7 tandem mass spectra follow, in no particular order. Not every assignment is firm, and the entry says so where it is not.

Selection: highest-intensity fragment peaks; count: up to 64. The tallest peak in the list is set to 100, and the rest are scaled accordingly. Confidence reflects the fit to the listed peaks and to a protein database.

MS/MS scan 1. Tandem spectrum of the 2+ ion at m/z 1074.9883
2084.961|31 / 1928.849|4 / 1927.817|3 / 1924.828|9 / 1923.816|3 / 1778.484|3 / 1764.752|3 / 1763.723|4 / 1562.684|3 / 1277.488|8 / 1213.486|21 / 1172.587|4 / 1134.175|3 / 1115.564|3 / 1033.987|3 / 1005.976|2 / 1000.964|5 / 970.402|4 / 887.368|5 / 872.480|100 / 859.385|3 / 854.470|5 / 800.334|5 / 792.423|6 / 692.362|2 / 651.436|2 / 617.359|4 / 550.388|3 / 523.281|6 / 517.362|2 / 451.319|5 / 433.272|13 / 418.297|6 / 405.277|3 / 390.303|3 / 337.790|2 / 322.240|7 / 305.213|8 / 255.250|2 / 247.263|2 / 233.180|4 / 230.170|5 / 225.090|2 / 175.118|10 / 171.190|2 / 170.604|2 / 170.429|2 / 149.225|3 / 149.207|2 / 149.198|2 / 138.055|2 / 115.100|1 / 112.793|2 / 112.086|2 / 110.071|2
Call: [+304.2071]-W[+31.9898]C[+45.9877]QSM[+15.9949]QDPSASLLER (40%)
Observed mass: 2147.962 Da
Peak identities:
2084.961|31 (n/a) / 1928.849|4 (n/a) / 1927.817|3 (n/a) / 1924.828|9 (n/a) / 1923.816|3 (n/a) / 1778.484|3 (n/a) / 1764.752|3 (n/a) / 1763.723|4 (n/a) / 1562.684|3 (y14-CH4SO) / 1277.488|8 (b7) / 1213.486|21 (b7-CH4SO) / 1172.587|4 (n/a) / 1134.175|3 (n/a) / 1115.564|3 (y10) / 1033.987|3 (n/a) / 1005.976|2 (n/a) / 1000.964|5 (n/a) / 970.402|4 (b5-CH4SO) / 887.368|5 (b4) / 872.480|100 (y8) / 859.385|3 (n/a) / 854.470|5 (y8-H2O) / 800.334|5 (b3) / 792.423|6 (n/a) / 692.362|2 (n/a) / 651.436|2 (n/a) / 617.359|4 (y5) / 550.388|3 (n/a) / 523.281|6 (b1) / 517.362|2 (n/a) / 451.319|5 (n/a) / 433.272|13 (n/a) / 418.297|6 (n/a) / 405.277|3 (n/a) / 390.303|3 (n/a) / 337.790|2 (n/a) / 322.240|7 (n/a) / 305.213|8 (intact tag) / 255.250|2 (n/a) / 247.263|2 (n/a) / 233.180|4 (n/a) / 230.170|5 (n/a) / 225.090|2 (n/a) / 175.118|10 (y1) / 171.190|2 (n/a) / 170.604|2 (n/a) / 170.429|2 (n/a) / 149.225|3 (n/a) / 149.207|2 (n/a) / 149.198|2 (n/a) / 138.055|2 (n/a) / 115.100|1 (n/a) / 112.793|2 (n/a) / 112.086|2 (imm. R-NH3) / 110.071|2 (n/a)

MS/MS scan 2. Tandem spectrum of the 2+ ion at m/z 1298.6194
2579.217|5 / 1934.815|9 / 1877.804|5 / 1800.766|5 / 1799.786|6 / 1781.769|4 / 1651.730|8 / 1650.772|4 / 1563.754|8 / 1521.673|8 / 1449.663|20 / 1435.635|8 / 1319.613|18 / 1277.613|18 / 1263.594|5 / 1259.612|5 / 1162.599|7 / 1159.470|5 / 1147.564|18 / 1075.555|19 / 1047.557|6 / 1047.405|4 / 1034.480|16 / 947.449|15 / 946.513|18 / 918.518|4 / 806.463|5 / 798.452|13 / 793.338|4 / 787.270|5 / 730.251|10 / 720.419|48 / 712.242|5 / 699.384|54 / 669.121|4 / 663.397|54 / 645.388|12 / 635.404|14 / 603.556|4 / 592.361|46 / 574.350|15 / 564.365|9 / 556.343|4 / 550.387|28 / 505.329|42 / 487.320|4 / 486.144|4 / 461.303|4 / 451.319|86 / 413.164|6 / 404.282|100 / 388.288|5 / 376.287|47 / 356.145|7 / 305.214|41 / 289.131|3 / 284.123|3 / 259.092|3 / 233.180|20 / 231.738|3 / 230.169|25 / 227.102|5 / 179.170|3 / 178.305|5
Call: [+304.2071]-VTSAGPEESDGDLSC[+45.9877]VC[+45.9877]VK[+304.2071] (90%)
Species: Mus musculus
Observed mass: 2595.224 Da
Peak identities:
2579.217|5 (n/a) / 1934.815|9 (n/a) / 1877.804|5 (n/a) / 1800.766|5 (n/a) / 1799.786|6 (n/a) / 1781.769|4 (n/a) / 1651.730|8 (n/a) / 1650.772|4 (n/a) / 1563.754|8 (n/a) / 1521.673|8 (y11) / 1449.663|20 (b12) / 1435.635|8 (n/a) / 1319.613|18 (y9) / 1277.613|18 (b10) / 1263.594|5 (n/a) / 1259.612|5 (b10-H2O) / 1162.599|7 (b9) / 1159.470|5 (n/a) / 1147.564|18 (y7) / 1075.555|19 (b8) / 1047.557|6 (a8) / 1047.405|4 (n/a) / 1034.480|16 (y6) / 947.449|15 (y5) / 946.513|18 (b7) / 918.518|4 (a7) / 806.463|5 (n/a) / 798.452|13 (y4) / 793.338|4 (n/a) / 787.270|5 (n/a) / 730.251|10 (n/a) / 720.419|48 (b5) / 712.242|5 (n/a) / 699.384|54 (y3) / 669.121|4 (n/a) / 663.397|54 (b4) / 645.388|12 (b4-H2O) / 635.404|14 (a4) / 603.556|4 (n/a) / 592.361|46 (b3) / 574.350|15 (b3-H2O) / 564.365|9 (a3) / 556.343|4 (n/a) / 550.387|28 (y2) / 505.329|42 (b2) / 487.320|4 (b2-H2O) / 486.144|4 (n/a) / 461.303|4 (n/a) / 451.319|86 (y1) / 413.164|6 (int GPEE) / 404.282|100 (b1) / 388.288|5 (n/a) / 376.287|47 (a1) / 356.145|7 (int PEE) / 305.214|41 (intact tag) / 289.131|3 (n/a) / 284.123|3 (int GPE) / 259.092|3 (int EE) / 233.180|20 (n/a) / 231.738|3 (n/a) / 230.169|25 (n/a) / 227.102|5 (int PE) / 179.170|3 (n/a) / 178.305|5 (n/a)

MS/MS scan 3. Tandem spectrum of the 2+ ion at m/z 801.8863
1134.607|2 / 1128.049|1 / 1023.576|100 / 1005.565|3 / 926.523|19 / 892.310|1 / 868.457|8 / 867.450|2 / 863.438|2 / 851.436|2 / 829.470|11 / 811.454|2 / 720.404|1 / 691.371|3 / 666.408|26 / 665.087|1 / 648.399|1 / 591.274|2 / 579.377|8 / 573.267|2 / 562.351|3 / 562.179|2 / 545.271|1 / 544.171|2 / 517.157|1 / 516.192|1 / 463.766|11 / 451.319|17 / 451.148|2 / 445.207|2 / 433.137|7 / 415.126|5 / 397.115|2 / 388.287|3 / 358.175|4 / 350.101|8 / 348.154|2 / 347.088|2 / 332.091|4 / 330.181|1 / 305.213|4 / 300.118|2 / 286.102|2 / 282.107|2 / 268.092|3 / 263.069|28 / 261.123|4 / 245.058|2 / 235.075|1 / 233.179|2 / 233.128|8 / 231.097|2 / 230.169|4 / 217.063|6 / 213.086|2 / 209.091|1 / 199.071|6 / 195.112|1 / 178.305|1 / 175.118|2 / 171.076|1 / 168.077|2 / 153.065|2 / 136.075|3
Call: M(+15.99)DSTEPPYSQK(+304.21) (99%)
Mods: oxidation on M1 and a TMTpro tag on K11
Calculated monoisotopic mass: 1601.7568 Da
Mass error: +0.8 ppm
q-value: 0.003
Species: Mus musculus
Observed mass: 1601.758 Da
Peak identities:
1134.607|2 (y7-H2O) / 1128.049|1 (n/a) / 1023.576|100 (y6) / 1005.565|3 (y6-H2O) / 926.523|19 (y5) / 892.310|1 (n/a) / 868.457|8 (n/a) / 867.450|2 (n/a) / 863.438|2 (n/a) / 851.436|2 (n/a) / 829.470|11 (y4) / 811.454|2 (y4-H2O) / 720.404|1 (n/a) / 691.371|3 (n/a) / 666.408|26 (y3) / 665.087|1 (n/a) / 648.399|1 (y3-H2O) / 591.274|2 (n/a) / 579.377|8 (y2) / 573.267|2 (int PPYSQ) / 562.351|3 (y2-NH3) / 562.179|2 (b5-H2O) / 545.271|1 (n/a) / 544.171|2 (n/a) / 517.157|1 (n/a) / 516.192|1 (b5-CH4SO) / 463.766|11 (y5++) / 451.319|17 (y1) / 451.148|2 (b4) / 445.207|2 (int PPYS) / 433.137|7 (b4-H2O) / 415.126|5 (n/a) / 397.115|2 (n/a) / 388.287|3 (n/a) / 358.175|4 (int PPY) / 350.101|8 (b3) / 348.154|2 (int PYS) / 347.088|2 (n/a) / 332.091|4 (b3-H2O) / 330.181|1 (n/a) / 305.213|4 (intact tag) / 300.118|2 (n/a) / 286.102|2 (b3-CH4SO) / 282.107|2 (n/a) / 268.092|3 (n/a) / 263.069|28 (b2) / 261.123|4 (int PY) / 245.058|2 (b2-H2O) / 235.075|1 (a2) / 233.179|2 (n/a) / 233.128|8 (int PY-CO) / 231.097|2 (int TE) / 230.169|4 (n/a) / 217.063|6 (n/a) / 213.086|2 (int TE-H2O) / 209.091|1 (n/a) / 199.071|6 (b2-CH4SO) / 195.112|1 (int PP) / 178.305|1 (n/a) / 175.118|2 (n/a) / 171.076|1 (n/a) / 168.077|2 (n/a) / 153.065|2 (n/a) / 136.075|3 (imm. Y)

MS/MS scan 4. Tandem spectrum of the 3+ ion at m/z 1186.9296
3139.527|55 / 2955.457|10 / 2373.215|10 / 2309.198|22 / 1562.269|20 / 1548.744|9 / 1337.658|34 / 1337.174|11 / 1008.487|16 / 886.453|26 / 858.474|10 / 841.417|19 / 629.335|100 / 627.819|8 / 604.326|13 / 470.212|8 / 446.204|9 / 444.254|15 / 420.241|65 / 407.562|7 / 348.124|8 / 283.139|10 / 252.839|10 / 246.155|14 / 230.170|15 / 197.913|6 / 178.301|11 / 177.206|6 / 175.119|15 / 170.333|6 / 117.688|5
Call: (+304.21)-DPSPGQPSNFIVPFQEQAW(+3.99)QRPDGQPATR (35%)
Observed mass: 3557.767 Da
Peak identities:
3139.527|55 (y28) / 2955.457|10 (y26) / 2373.215|10 (n/a) / 2309.198|22 (n/a) / 1562.269|20 (n/a) / 1548.744|9 (n/a) / 1337.658|34 (n/a) / 1337.174|11 (y23++) / 1008.487|16 (y17++) / 886.453|26 (b6) / 858.474|10 (n/a) / 841.417|19 (y8) / 629.335|100 (y6) / 627.819|8 (n/a) / 604.326|13 (b3) / 470.212|8 (n/a) / 446.204|9 (int PSNF) / 444.254|15 (y4) / 420.241|65 (b1) / 407.562|7 (n/a) / 348.124|8 (n/a) / 283.139|10 (int PGQ) / 252.839|10 (n/a) / 246.155|14 (n/a) / 230.170|15 (n/a) / 197.913|6 (n/a) / 178.301|11 (n/a) / 177.206|6 (n/a) / 175.119|15 (y1) / 170.333|6 (n/a) / 117.688|5 (n/a)

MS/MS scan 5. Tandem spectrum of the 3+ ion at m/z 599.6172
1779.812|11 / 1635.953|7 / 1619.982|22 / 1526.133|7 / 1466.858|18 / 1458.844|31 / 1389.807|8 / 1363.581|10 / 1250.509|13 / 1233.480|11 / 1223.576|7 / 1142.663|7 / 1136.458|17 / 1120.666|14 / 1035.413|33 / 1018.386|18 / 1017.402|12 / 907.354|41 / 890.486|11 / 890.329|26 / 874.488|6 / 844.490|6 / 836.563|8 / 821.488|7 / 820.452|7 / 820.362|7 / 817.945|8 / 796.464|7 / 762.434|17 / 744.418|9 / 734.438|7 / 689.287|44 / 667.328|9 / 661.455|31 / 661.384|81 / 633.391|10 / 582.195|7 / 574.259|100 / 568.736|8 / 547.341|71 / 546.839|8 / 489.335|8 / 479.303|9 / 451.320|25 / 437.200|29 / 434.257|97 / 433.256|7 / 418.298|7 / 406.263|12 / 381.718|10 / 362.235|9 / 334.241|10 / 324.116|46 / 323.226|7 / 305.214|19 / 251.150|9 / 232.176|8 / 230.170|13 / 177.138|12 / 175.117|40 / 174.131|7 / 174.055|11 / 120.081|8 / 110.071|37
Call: [+304.2071]-ELNTQW[+31.9898]DHIC[+45.9877]R (40%)
Observed mass: 1795.830 Da
Peak identities:
1779.812|11 (n/a) / 1635.953|7 (n/a) / 1619.982|22 (n/a) / 1526.133|7 (n/a) / 1466.858|18 (n/a) / 1458.844|31 (n/a) / 1389.807|8 (n/a) / 1363.581|10 (y10) / 1250.509|13 (y9) / 1233.480|11 (y9-NH3) / 1223.576|7 (b7) / 1142.663|7 (n/a) / 1136.458|17 (y8) / 1120.666|14 (n/a) / 1035.413|33 (y7) / 1018.386|18 (y7-NH3) / 1017.402|12 (y7-H2O) / 907.354|41 (y6) / 890.486|11 (b5) / 890.329|26 (y6-NH3) / 874.488|6 (n/a) / 844.490|6 (n/a) / 836.563|8 (n/a) / 821.488|7 (n/a) / 820.452|7 (n/a) / 820.362|7 (n/a) / 817.945|8 (n/a) / 796.464|7 (n/a) / 762.434|17 (b4) / 744.418|9 (b4-H2O) / 734.438|7 (a4) / 689.287|44 (y5) / 667.328|9 (n/a) / 661.455|31 (n/a) / 661.384|81 (b3) / 633.391|10 (a3) / 582.195|7 (n/a) / 574.259|100 (y4) / 568.736|8 (y8++) / 547.341|71 (b2) / 546.839|8 (n/a) / 489.335|8 (n/a) / 479.303|9 (n/a) / 451.320|25 (n/a) / 437.200|29 (y3) / 434.257|97 (b1) / 433.256|7 (n/a) / 418.298|7 (n/a) / 406.263|12 (a1) / 381.718|10 (n/a) / 362.235|9 (n/a) / 334.241|10 (n/a) / 324.116|46 (y2) / 323.226|7 (n/a) / 305.214|19 (intact tag) / 251.150|9 (int HI) / 232.176|8 (n/a) / 230.170|13 (n/a) / 177.138|12 (n/a) / 175.117|40 (y1) / 174.131|7 (n/a) / 174.055|11 (n/a) / 120.081|8 (n/a) / 110.071|37 (imm. H)

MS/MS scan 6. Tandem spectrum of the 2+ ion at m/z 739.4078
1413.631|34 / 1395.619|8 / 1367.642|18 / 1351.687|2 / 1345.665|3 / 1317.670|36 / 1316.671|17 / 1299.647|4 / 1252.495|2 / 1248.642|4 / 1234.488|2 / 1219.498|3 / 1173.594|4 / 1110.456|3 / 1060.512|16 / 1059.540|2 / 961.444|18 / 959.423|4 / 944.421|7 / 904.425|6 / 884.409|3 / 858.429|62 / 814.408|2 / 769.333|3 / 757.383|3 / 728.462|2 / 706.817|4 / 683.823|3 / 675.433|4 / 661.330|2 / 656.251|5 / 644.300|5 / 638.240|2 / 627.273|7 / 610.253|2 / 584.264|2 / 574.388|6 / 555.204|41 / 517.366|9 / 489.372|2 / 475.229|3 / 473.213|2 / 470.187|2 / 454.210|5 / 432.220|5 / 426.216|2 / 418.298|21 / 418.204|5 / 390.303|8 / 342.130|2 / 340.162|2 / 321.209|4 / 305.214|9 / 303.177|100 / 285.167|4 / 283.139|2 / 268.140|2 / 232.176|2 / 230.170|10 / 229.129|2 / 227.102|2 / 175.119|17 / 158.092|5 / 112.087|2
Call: (+304.21)-LVGPGQW(+3.99)EGAR (85%)
Mods: a TMTpro tag on the N-terminus and oxidation to kynurenine on W7
Calculated monoisotopic mass: 1476.8010 Da
Mass error: +0.1 ppm
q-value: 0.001
Species: Mus musculus
Observed mass: 1476.801 Da
Peak identities:
1413.631|34 (n/a) / 1395.619|8 (n/a) / 1367.642|18 (n/a) / 1351.687|2 (n/a) / 1345.665|3 (n/a) / 1317.670|36 (n/a) / 1316.671|17 (n/a) / 1299.647|4 (n/a) / 1252.495|2 (n/a) / 1248.642|4 (n/a) / 1234.488|2 (n/a) / 1219.498|3 (n/a) / 1173.594|4 (n/a) / 1110.456|3 (n/a) / 1060.512|16 (y10) / 1059.540|2 (n/a) / 961.444|18 (y9) / 959.423|4 (n/a) / 944.421|7 (y9-NH3) / 904.425|6 (y8) / 884.409|3 (n/a) / 858.429|62 (n/a) / 814.408|2 (n/a) / 769.333|3 (n/a) / 757.383|3 (n/a) / 728.462|2 (b5) / 706.817|4 (n/a) / 683.823|3 (n/a) / 675.433|4 (n/a) / 661.330|2 (n/a) / 656.251|5 (n/a) / 644.300|5 (n/a) / 638.240|2 (n/a) / 627.273|7 (n/a) / 610.253|2 (n/a) / 584.264|2 (n/a) / 574.388|6 (b3) / 555.204|41 (n/a) / 517.366|9 (b2) / 489.372|2 (a2) / 475.229|3 (n/a) / 473.213|2 (int PGQW(+3.99)) / 470.187|2 (n/a) / 454.210|5 (n/a) / 432.220|5 (y4) / 426.216|2 (n/a) / 418.298|21 (b1) / 418.204|5 (n/a) / 390.303|8 (a1) / 342.130|2 (n/a) / 340.162|2 (int GPGQ) / 321.209|4 (n/a) / 305.214|9 (intact tag) / 303.177|100 (y3) / 285.167|4 (y3-H2O) / 283.139|2 (int PGQ) / 268.140|2 (n/a) / 232.176|2 (n/a) / 230.170|10 (n/a) / 229.129|2 (y2-NH3) / 227.102|2 (n/a) / 175.119|17 (y1) / 158.092|5 (y1-NH3) / 112.087|2 (imm. R-NH3)

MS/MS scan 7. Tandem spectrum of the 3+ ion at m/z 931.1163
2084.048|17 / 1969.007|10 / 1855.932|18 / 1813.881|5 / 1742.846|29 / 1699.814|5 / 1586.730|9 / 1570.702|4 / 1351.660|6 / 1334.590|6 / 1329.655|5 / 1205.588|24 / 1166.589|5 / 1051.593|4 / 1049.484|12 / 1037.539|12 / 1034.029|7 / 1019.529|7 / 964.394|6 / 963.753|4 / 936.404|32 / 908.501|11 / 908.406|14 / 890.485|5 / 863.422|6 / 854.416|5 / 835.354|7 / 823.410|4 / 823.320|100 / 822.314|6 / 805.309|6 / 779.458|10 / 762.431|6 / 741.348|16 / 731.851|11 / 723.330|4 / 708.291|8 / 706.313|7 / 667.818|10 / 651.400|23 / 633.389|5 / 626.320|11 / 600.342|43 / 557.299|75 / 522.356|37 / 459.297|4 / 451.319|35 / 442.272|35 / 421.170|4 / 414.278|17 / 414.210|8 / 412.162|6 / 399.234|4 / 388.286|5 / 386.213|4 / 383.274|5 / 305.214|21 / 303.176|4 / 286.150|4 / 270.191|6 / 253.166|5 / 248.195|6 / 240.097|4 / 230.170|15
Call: [+304.2071]-HDC[+47.9847]DLLREQYEEEQEAK[+304.2071] (40%)
Observed mass: 2790.327 Da
Peak identities:
2084.048|17 (y14) / 1969.007|10 (y13) / 1855.932|18 (y12) / 1813.881|5 (n/a) / 1742.846|29 (y11) / 1699.814|5 (n/a) / 1586.730|9 (y10) / 1570.702|4 (n/a) / 1351.660|6 (n/a) / 1334.590|6 (n/a) / 1329.655|5 (y8) / 1205.588|24 (b7) / 1166.589|5 (y7) / 1051.593|4 (n/a) / 1049.484|12 (b6) / 1037.539|12 (y6) / 1034.029|7 (n/a) / 1019.529|7 (y6-H2O) / 964.394|6 (n/a) / 963.753|4 (n/a) / 936.404|32 (b5) / 908.501|11 (y5) / 908.406|14 (a5) / 890.485|5 (y5-H2O) / 863.422|6 (y11-NH3++) / 854.416|5 (n/a) / 835.354|7 (n/a) / 823.410|4 (n/a) / 823.320|100 (b4) / 822.314|6 (n/a) / 805.309|6 (b4-H2O) / 779.458|10 (y4) / 762.431|6 (y4-NH3) / 741.348|16 (n/a) / 731.851|11 (b9++) / 723.330|4 (b9-NH3++) / 708.291|8 (b3) / 706.313|7 (n/a) / 667.818|10 (b8++) / 651.400|23 (y3) / 633.389|5 (y3-H2O) / 626.320|11 (n/a) / 600.342|43 (n/a) / 557.299|75 (b2) / 522.356|37 (y2) / 459.297|4 (n/a) / 451.319|35 (y1) / 442.272|35 (b1) / 421.170|4 (int EQY) / 414.278|17 (a1) / 414.210|8 (int REQ) / 412.162|6 (b4++) / 399.234|4 (int LRE) / 388.286|5 (n/a) / 386.213|4 (n/a) / 383.274|5 (int LLR) / 305.214|21 (intact tag) / 303.176|4 (n/a) / 286.150|4 (int RE) / 270.191|6 (int LR) / 253.166|5 (y2-NH3++) / 248.195|6 (n/a) / 240.097|4 (n/a) / 230.170|15 (n/a)

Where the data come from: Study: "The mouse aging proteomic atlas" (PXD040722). Taxonomy: Mus musculus. Cleaved with trypsin. Which instrument? Orbitrap Fusion Lumos.